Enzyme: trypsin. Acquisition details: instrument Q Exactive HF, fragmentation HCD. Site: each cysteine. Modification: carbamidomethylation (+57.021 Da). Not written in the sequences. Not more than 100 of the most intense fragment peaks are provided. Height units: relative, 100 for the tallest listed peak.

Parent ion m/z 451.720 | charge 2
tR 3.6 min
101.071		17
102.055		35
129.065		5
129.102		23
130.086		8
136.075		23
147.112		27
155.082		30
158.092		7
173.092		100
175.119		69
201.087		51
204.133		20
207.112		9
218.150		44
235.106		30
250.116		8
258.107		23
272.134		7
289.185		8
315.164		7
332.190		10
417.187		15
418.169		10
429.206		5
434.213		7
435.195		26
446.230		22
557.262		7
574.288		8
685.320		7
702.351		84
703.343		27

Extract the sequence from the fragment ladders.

For precursor m/z 451.720 and charge 2+: neutral mass 901.425 Da.

y-ion series, C-terminus onward, starting at 19.018 (water plus a proton):
y1 147.112: +128.094 = K
y2 204.133: +57.021 = G
y3 332.190: +128.057 = Q
y4 446.230: +114.040 = N
y5 574.288: +128.058 = Q
y 702.351: +128.063 = possibly Q, or A + G
Spacing between the final y ion and MH+: 200.08 = possibly A + E

Stepping through the b ions from the N-terminus, beginning from a proton (1.007):
b2 201.087: +200.080 = possibly A + E
b3 258.107: +57.020 = G

b 258.107 plus y 574.288 differs from the neutral mass plus two protons by 71.05 = A

Partial sequence: <gap 200.080>GAQNQGK.

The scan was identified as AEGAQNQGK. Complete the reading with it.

200.080 = AE (calculated 200.080)
The whole peptide comes to 901.425 Da, against 901.425 measured.

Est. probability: 99%
Annotated peaks: 147.112 [y1], 204.133 [y2], 332.190 [y3], 446.230 [y4], 574.288 [y5], 702.351 [y7], 201.087 [b2], 258.107 [b3], 129.102 [y1-H2O], 130.086 [y1-NH3], 315.164 [y3-NH3], 429.206 [y4-NH3], 557.262 [y5-NH3], 685.320 [y7-NH3], 173.092 [a2], 129.065 [GA internal], 101.071 [immonium Q], 102.055 [immonium E]